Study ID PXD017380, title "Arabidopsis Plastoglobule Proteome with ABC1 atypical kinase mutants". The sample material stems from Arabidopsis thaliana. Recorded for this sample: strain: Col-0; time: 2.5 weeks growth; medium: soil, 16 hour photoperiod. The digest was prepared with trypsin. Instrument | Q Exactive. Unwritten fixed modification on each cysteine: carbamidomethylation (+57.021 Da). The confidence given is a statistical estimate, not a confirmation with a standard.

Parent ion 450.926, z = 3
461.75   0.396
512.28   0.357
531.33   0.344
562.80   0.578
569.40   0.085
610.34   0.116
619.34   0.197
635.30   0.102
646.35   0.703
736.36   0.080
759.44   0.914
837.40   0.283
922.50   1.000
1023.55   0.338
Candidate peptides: {"LLTTYLDKDLR": "50%", "LLTTYLDKDIR": "50%"}
Leucine and isoleucine cannot be told apart here.
Peaks accounted for (top candidate): y7 2+ at 461.75; y8 2+ at 512.28; y4 at 531.33; y9 2+ at 562.80; y10-H2O 2+ at 610.34; y10 2+ at 619.34; y5 at 646.35; y6 at 759.44; y7 at 922.50; y8 at 1023.55